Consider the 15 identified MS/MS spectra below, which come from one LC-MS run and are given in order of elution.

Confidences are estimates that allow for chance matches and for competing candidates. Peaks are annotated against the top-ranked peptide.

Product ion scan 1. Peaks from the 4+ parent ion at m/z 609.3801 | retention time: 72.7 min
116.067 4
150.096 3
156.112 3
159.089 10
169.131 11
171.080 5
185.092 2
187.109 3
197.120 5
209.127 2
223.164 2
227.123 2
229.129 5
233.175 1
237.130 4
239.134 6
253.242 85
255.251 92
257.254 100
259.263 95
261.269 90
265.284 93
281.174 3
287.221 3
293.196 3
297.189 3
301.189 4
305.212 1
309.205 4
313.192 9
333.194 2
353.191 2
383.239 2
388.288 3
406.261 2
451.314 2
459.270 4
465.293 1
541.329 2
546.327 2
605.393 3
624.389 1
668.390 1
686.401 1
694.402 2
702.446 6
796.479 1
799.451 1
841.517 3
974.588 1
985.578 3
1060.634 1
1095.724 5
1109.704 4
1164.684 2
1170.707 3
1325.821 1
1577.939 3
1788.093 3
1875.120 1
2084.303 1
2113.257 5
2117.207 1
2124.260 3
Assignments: {"451.31": "y1 +K[TMTpro]", "605.39": "y3 +GP", "702.45": "y4 +P", "1325.82": "y10", "406.26": "b1 +[TMTpro]-T", "841.52": "y5-NH3", "305.21": "whole tag"}
Proposed peptides:
  [TMTpro]-TSPSK[TMTpro]PVSALRPGPK[TMTpro]	highly likely, 90%
Precursor mass error: +1.0 ppm; Share of listed intensity explained: 3%; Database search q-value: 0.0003; Measured neutral mass: 2433.491 Da

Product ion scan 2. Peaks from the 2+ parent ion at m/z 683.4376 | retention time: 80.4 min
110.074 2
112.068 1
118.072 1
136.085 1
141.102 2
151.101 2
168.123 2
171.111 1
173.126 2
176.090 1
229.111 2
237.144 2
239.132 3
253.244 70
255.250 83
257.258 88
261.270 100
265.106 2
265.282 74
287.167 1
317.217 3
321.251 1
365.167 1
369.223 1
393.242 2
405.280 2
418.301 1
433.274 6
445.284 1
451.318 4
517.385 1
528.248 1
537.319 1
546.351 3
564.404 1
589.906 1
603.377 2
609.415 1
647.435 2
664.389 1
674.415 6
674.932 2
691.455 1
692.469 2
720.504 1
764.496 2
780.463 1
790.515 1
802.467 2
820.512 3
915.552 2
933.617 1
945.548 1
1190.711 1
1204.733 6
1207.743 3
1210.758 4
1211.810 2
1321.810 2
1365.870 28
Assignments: {"451.32": "y1 +K[TMTpro]", "564.40": "y2 +L", "692.47": "y3 +Q", "820.51": "y5 +GA", "933.62": "y6 +I", "433.27": "b1 +[TMTpro]-Q", "546.35": "b2 +I", "603.38": "b3 +G", "674.42": "b4 +A", "802.47": "b5 +Q", "915.55": "b6 +L", "405.28": "a1", "674.93": "parent-NH3^2", "1365.87": "parent"}
Proposed peptides:
  [TMTpro]-QIGAQLK[TMTpro]	highly likely, 90%
Precursor mass error: -2.2 ppm; Share of listed intensity explained: 12%; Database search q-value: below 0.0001; Measured neutral mass: 1364.861 Da

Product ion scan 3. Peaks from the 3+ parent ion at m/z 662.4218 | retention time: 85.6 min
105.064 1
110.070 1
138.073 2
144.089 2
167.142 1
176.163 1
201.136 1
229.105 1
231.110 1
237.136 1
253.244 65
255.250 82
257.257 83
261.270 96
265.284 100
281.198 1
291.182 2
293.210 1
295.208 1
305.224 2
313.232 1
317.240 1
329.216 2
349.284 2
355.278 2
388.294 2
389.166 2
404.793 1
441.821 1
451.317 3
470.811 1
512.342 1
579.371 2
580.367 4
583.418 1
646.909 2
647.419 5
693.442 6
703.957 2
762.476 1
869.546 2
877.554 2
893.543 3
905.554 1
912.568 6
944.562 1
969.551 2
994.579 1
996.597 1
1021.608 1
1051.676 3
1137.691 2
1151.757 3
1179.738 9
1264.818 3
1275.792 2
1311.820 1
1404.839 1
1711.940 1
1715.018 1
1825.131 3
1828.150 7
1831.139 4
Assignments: {"451.32": "y1 +K[TMTpro]", "580.37": "y2 +E", "693.44": "y3 +L", "1051.68": "b4", "1179.74": "b5 +Q", "646.91": "b6^2 +I", "1275.79": "b6-NH3"}
Proposed peptides:
  [TMTpro]-K[TMTpro]VSQQILEK[TMTpro]	highly likely, 90%
Precursor mass error: -3.4 ppm; Share of listed intensity explained: 5%; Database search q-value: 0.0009; Measured neutral mass: 1984.244 Da

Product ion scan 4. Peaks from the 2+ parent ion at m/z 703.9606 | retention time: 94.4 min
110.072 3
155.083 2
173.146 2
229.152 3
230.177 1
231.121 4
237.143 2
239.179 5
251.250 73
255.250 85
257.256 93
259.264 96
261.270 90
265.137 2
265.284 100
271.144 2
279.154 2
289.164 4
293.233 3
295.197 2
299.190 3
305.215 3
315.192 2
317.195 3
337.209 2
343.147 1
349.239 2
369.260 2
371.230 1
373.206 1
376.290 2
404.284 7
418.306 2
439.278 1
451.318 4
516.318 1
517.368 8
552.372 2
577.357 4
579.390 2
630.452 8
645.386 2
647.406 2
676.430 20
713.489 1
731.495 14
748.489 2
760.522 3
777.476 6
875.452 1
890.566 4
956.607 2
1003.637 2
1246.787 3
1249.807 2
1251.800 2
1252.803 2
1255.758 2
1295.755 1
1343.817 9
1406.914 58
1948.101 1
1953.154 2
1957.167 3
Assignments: {"451.32": "y1 +K[TMTpro]", "579.39": "y2 +Q", "676.43": "y3 +P", "777.48": "y4 +T", "890.57": "y5 +L", "1003.64": "y6 +I", "404.28": "b1 +[TMTpro]-V", "517.37": "b2 +I", "630.45": "b3 +L", "731.50": "b4 +T", "956.61": "b6 +PQ", "713.49": "b4-H2O", "376.29": "a1", "1406.91": "parent", "305.22": "whole tag"}
Proposed peptides:
  [TMTpro]-VILTPQK[TMTpro]	highly likely, 90%
Precursor mass error: -6.2 ppm; Share of listed intensity explained: 18%; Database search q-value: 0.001; Measured neutral mass: 1405.907 Da

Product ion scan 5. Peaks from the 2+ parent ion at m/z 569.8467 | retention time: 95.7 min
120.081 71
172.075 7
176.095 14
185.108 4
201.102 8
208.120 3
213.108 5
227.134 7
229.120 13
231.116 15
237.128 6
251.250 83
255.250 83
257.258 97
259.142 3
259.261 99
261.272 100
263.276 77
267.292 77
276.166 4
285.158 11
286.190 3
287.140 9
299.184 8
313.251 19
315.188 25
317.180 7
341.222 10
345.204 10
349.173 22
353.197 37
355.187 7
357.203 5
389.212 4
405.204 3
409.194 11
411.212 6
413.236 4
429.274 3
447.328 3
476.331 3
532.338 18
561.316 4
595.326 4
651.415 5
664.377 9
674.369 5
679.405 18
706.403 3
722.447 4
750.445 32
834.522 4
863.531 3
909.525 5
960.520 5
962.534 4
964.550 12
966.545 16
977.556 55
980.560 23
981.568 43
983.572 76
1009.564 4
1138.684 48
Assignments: {"276.17": "y2 +TR", "664.38": "y6", "532.34": "b3 +[TMTpro]-GIG", "679.41": "b4 +F", "750.45": "b5 +A", "863.53": "b6 +I", "259.14": "y2-NH3", "447.33": "a2", "651.42": "a4", "722.45": "a5", "1138.68": "parent", "120.08": "imm(F)"}
Proposed peptides:
  [TMTpro]-GIGFAITR	highly likely, 90%
Precursor mass error: -3.7 ppm; Share of listed intensity explained: 16%; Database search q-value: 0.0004; Measured neutral mass: 1137.679 Da

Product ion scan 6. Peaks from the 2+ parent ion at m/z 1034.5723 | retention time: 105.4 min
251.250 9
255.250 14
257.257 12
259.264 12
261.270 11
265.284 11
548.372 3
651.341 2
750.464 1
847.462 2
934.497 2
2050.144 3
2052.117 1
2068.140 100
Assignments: {"548.37": "y2 +PK[TMTpro]", "750.46": "y4 +TT", "651.34": "b3 +[TMTpro]-MTN", "847.46": "b5 +PV", "934.50": "b6 +S", "2068.14": "parent"}
Proposed peptides:
  [TMTpro]-MTNPVSPMGVTTPK[TMTpro]	highly likely, 90%
Precursor mass error: -2.6 ppm; Share of listed intensity explained: 60%; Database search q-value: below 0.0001; Measured neutral mass: 2067.130 Da

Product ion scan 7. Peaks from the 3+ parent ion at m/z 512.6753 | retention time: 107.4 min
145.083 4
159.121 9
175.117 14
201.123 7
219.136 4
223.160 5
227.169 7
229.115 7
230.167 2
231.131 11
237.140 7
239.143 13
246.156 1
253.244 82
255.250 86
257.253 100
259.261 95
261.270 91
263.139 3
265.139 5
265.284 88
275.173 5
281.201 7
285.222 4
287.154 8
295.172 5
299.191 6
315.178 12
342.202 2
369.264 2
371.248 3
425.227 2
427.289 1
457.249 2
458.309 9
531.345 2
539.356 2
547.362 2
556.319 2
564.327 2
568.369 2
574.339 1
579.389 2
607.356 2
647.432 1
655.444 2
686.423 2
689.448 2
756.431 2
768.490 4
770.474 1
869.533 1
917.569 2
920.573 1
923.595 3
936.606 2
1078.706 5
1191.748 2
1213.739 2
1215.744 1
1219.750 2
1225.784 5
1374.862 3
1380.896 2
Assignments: {"175.12": "y1 +R", "246.16": "y2 +A", "458.31": "y4 +IV", "686.42": "y6 +LD", "369.26": "b1^2 +[TMTpro]-K[TMTpro]", "1078.71": "b4 +LLD", "556.32": "y5-NH3", "531.35": "b4-NH3^2"}
Proposed peptides:
  [TMTpro]-K[TMTpro]LLDIVAR	highly likely, 90%
Precursor mass error: -1.0 ppm; Share of listed intensity explained: 5%; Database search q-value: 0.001; Measured neutral mass: 1535.004 Da

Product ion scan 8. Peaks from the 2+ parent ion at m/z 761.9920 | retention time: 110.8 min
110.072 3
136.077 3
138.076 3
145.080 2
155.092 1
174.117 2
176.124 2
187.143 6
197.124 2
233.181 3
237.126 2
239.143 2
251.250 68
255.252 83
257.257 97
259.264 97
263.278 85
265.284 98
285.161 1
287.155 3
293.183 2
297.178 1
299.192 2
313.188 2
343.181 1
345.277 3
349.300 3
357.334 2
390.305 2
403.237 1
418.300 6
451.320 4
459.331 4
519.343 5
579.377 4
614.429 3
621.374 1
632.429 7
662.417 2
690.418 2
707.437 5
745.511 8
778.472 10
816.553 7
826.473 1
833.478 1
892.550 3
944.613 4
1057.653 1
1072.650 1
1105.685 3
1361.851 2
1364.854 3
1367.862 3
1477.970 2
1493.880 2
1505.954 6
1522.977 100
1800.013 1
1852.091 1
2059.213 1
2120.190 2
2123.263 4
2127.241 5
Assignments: {"451.32": "y1 +K[TMTpro]", "579.38": "y2 +Q", "707.44": "y3 +Q", "778.47": "y4 +A", "1105.69": "y7 +TLL", "418.30": "b1 +[TMTpro]-L", "519.34": "b2 +T", "632.43": "b3 +L", "745.51": "b4 +L", "816.55": "b5 +A", "944.61": "b6 +Q", "1072.65": "b7 +Q", "690.42": "y3-NH3", "390.31": "a1", "1522.98": "parent"}
Proposed peptides:
  [TMTpro]-LTLLAQQK[TMTpro]	highly likely, 90%
Precursor mass error: -3.0 ppm; Share of listed intensity explained: 21%; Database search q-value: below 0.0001; Measured neutral mass: 1521.969 Da

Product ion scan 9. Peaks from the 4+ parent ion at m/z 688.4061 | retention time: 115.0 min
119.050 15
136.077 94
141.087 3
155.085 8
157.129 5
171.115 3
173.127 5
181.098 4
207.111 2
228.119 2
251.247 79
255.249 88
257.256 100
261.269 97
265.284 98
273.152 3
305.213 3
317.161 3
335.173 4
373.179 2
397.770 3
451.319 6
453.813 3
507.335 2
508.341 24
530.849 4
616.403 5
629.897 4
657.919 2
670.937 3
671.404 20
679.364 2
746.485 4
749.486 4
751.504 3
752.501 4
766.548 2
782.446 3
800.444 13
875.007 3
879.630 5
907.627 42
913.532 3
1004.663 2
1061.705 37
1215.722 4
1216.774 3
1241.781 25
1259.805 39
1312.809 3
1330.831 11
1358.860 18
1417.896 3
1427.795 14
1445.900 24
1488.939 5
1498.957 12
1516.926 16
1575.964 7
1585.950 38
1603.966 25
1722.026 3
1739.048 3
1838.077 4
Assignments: {"451.32": "y1 +K[TMTpro]", "508.34": "y2 +G", "671.40": "y3 +Y", "800.44": "y4 +E", "913.53": "y5 +L", "397.77": "b2^2 +[TMTpro]-GK[TMTpro]", "907.63": "b3 +L", "1004.66": "b4 +P", "1061.71": "b5 +G", "1259.81": "b7 +PT", "1358.86": "b8 +V", "1445.90": "b9 +S", "1516.93": "b10 +A", "1603.97": "b11 +S", "1838.08": "b13 +YA", "782.45": "y4-H2O", "1241.78": "b7-H2O", "670.94": "b8-H2O^2", "1585.95": "b11-H2O", "875.01": "b12-H2O^2", "766.55": "a2", "879.63": "a3", "1417.90": "a9", "1488.94": "a10", "1575.96": "a11", "136.08": "imm(Y)", "305.21": "whole tag"}
Proposed peptides:
  [TMTpro]-GK[TMTpro]LPGPTVSASYALEYGK[TMTpro]	almost certain, 99%
Precursor mass error: +4.2 ppm; Share of listed intensity explained: 43%; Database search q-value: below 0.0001; Measured neutral mass: 2749.595 Da

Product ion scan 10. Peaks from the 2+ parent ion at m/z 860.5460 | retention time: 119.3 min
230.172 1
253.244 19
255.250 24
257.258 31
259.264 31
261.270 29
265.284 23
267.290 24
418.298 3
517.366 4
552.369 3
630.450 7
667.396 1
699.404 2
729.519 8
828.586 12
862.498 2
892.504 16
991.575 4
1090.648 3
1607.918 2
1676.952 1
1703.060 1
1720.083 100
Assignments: {"552.37": "y2 +TK[TMTpro]", "667.40": "y3 +D", "892.50": "y5 +PQ", "991.58": "y6 +V", "1090.65": "y7 +V", "418.30": "b1 +[TMTpro]-I", "517.37": "b2 +V", "630.45": "b3 +I", "729.52": "b4 +V", "828.59": "b5 +V", "1720.08": "parent"}
Proposed peptides:
  [TMTpro]-IVIVVPQDTK[TMTpro]	almost certain, 99%
Precursor mass error: -1.0 ppm; Share of listed intensity explained: 46%; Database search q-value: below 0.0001; Measured neutral mass: 1719.077 Da

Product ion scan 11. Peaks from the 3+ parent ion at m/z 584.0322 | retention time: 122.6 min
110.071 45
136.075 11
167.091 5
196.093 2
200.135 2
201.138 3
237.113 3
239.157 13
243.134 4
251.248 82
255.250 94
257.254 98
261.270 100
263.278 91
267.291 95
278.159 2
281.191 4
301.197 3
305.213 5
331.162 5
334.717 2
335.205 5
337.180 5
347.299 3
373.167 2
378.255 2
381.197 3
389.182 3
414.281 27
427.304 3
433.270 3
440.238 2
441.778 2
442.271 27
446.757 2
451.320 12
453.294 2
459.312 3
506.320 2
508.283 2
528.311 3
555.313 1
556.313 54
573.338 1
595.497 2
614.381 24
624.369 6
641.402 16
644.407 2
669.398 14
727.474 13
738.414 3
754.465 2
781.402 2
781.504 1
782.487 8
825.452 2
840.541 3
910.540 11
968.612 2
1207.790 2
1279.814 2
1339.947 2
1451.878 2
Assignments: {"451.32": "y1 +K[TMTpro]", "614.38": "y2 +Y", "727.47": "y3 +L", "840.54": "y4 +I", "968.61": "y5 +Q", "442.27": "b1 +[TMTpro]-H", "556.31": "b2 +N", "669.40": "b3 +L", "335.21": "b3^2", "782.49": "b4 +L", "910.54": "b5 +Q", "414.28": "a1", "528.31": "a2", "641.40": "a3", "110.07": "imm(H)", "136.08": "imm(Y)", "305.21": "whole tag"}
Proposed peptides:
  [TMTpro]-HNLLQILYK[TMTpro]	almost certain, 99%
Precursor mass error: -2.9 ppm; Share of listed intensity explained: 29%; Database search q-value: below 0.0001; Measured neutral mass: 1749.075 Da

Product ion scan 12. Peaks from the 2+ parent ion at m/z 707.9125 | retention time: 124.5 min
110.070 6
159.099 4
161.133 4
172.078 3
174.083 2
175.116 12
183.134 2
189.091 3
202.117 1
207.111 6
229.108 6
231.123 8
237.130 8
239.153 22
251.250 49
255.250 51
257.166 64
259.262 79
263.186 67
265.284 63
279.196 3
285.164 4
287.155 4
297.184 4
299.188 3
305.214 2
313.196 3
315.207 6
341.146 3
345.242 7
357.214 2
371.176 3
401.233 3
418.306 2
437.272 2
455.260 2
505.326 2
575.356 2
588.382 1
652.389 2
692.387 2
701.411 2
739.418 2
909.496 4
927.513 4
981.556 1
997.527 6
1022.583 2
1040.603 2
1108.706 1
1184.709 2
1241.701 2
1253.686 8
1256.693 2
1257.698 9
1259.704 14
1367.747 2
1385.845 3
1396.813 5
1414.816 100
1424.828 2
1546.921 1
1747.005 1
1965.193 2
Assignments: {"175.12": "y1 +R", "575.36": "y5", "997.53": "y9", "418.31": "b1 +[TMTpro]-L", "505.33": "b2 +S", "652.39": "b3 +F", "739.42": "b4 +S", "927.51": "b6 +TS", "1040.60": "b7 +L", "909.50": "b6-H2O", "1022.58": "b7-H2O", "1414.82": "parent", "305.21": "whole tag"}
Proposed peptides:
  [TMTpro]-LSFSTSLLSR	highly likely, 90%
Precursor mass error: -3.4 ppm; Share of listed intensity explained: 20%; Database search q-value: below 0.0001; Measured neutral mass: 1413.810 Da

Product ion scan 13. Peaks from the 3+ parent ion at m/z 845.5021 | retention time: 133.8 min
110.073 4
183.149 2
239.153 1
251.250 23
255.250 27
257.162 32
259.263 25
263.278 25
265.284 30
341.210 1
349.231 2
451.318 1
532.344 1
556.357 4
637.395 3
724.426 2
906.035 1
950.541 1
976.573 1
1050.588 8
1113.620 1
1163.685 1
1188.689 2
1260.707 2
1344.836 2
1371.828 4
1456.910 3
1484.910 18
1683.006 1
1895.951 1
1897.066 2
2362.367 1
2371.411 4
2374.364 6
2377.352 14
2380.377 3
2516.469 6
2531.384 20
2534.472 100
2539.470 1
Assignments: {"451.32": "y1 +K[TMTpro]", "637.40": "y2 +W", "724.43": "y3 +S", "1050.59": "y6 +PTQ", "1163.69": "y7 +L", "532.34": "b2 +[TMTpro]-NL", "556.36": "b4^2 +FK[TMTpro]", "1371.83": "b6 +PY", "1484.91": "b7 +L", "1683.01": "b9 +PT", "906.04": "b10^2 +Q", "1456.91": "a7", "2534.47": "parent"}
Proposed peptides:
  [TMTpro]-NLFK[TMTpro]PYLPTQSWK[TMTpro]	highly likely, 90%
Precursor mass error: -1.3 ppm; Share of listed intensity explained: 38%; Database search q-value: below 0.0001; Measured neutral mass: 2533.484 Da

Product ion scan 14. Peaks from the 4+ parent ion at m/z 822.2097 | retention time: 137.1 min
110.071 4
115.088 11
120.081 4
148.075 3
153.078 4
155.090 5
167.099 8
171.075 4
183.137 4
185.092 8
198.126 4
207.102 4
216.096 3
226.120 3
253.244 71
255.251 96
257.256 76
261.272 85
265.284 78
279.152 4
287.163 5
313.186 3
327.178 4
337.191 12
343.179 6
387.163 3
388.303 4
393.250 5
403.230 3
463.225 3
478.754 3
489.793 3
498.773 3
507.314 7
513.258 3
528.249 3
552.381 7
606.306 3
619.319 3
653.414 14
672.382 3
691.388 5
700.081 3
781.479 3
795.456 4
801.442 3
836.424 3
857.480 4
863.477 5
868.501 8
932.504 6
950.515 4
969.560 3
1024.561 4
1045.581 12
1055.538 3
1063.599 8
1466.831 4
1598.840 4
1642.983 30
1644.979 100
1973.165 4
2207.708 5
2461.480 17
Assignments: {"653.41": "y3 +TTK[TMTpro]", "781.48": "y4 +Q", "868.50": "y5 +S", "969.56": "y6 +T", "1466.83": "y11", "507.31": "b2 +[TMTpro]-TT", "691.39": "b4 +PS", "863.48": "b6 +AT", "950.52": "b7 +S", "1063.60": "b8 +L", "932.50": "b7-H2O", "1045.58": "b8-H2O"}
Proposed peptides:
  [TMTpro]-TTPSATSLPQTVVMTSPVTLTSQTTK[TMTpro]	highly likely, 90%
Precursor mass error: +1.9 ppm; Share of listed intensity explained: 10%; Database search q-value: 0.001; Measured neutral mass: 3284.810 Da

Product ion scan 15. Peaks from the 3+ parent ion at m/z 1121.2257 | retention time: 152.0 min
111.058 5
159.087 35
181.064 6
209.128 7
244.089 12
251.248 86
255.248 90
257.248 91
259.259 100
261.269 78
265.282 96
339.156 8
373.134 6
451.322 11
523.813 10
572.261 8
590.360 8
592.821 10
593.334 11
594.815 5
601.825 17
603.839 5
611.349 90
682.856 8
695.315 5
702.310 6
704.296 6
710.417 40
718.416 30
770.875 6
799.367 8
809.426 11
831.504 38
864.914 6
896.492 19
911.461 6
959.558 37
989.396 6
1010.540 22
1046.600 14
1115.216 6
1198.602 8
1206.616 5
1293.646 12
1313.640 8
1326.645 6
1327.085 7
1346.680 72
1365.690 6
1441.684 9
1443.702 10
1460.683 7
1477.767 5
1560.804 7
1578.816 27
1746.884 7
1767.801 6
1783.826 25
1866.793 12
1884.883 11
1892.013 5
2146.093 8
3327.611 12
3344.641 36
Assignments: {"451.32": "y1 +K[TMTpro]", "611.35": "y2 +C[Carbamidomethyl]", "710.42": "y3 +V", "896.49": "y4 +W", "1010.54": "y5 +N", "1198.60": "y7 +GM", "1313.64": "y8 +D", "1441.68": "y9 +Q", "770.88": "y10^2 +V", "1783.83": "y13 +GEG", "1884.88": "y14 +T", "590.36": "b2 +[TMTpro]-VW", "718.42": "b3 +Q", "831.50": "b4 +I", "959.56": "b5 +Q", "1046.60": "b6 +S", "1206.62": "b7 +C[Carbamidomethyl]", "1293.65": "b8 +S", "1477.77": "b10 +AL", "1578.82": "b11 +T", "593.33": "y2-H2O", "1346.68": "b9-H2O", "1560.80": "b11-H2O", "1746.88": "b13-H2O", "1115.22": "parent-H2O^3"}
Proposed peptides:
  [TMTpro]-VWQIQSC[Carbamidomethyl]SALTGEGVQDGMNWVC[Carbamidomethyl]K[TMTpro]	almost certain, 99%
Precursor mass error: +0.1 ppm; Share of listed intensity explained: 38%; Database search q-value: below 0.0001; Measured neutral mass: 3360.655 Da

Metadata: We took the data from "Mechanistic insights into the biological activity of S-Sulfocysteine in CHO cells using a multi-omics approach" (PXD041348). Source organism: Cricetulus griseus. The protease used was trypsin. Instrument for these spectra: timsTOF Pro.